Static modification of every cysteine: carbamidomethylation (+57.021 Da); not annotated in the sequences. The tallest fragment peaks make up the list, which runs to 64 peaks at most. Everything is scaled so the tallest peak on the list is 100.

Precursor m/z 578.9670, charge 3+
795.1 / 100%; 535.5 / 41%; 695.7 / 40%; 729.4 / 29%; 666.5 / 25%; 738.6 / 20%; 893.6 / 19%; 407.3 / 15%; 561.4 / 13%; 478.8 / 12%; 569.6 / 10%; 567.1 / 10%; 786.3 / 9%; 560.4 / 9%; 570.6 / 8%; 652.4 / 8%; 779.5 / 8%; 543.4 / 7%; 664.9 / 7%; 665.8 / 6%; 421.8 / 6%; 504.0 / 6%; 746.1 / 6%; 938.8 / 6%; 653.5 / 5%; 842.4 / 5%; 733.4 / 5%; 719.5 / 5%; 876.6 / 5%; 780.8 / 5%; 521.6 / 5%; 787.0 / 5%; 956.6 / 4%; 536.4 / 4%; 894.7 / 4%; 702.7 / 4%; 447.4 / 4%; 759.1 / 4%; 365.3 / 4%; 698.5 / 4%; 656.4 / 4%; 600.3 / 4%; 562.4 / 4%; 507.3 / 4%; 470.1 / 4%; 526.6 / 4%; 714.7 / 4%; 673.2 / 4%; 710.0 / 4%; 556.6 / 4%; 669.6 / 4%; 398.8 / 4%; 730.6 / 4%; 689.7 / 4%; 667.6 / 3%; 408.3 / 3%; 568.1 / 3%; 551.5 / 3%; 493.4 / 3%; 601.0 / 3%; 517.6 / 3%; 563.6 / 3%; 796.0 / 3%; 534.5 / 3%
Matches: {"REEGQEINLMQFIK": 0.99}
Calculated monoisotopic mass: 1733.8771 Da
Precursor error: +1.2 ppm
Matched intensity: 51%
Protein match: FeS assembly ATPase SufC (sufC, A0A0H3K7Q2)
Protein positions: 110-123
Species: Staphylococcus aureus
Observed mass: 1733.879 Da
Order not fixed by the main ion series: R1-Q5, M10-Q11
Labelled peaks:
- b13^2, 795.1
- y4 or b9^2, 535.5
- b6, 729.4
- y5, 666.5
- b12^2, 738.6
- y7, 893.6
- y3, 407.3
- b8^2, 478.8
- y6, 779.5
- b7, 842.4
- b8, 956.6
- y7 M+1, 894.7
- b5, 600.3
- b6 M+1, 730.6
- y5 M+1, 667.6
- y3 M+1, 408.3

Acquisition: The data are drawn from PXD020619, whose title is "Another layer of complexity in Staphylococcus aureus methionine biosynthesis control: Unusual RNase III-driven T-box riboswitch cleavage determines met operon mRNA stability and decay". The sample under study is from Staphylococcus aureus subsp. aureus str. Newman. Enzymatic digestion was performed using trypsin. Fragmentation type: CID. Fragment masses are of low resolution, good to about 0.5 m/z.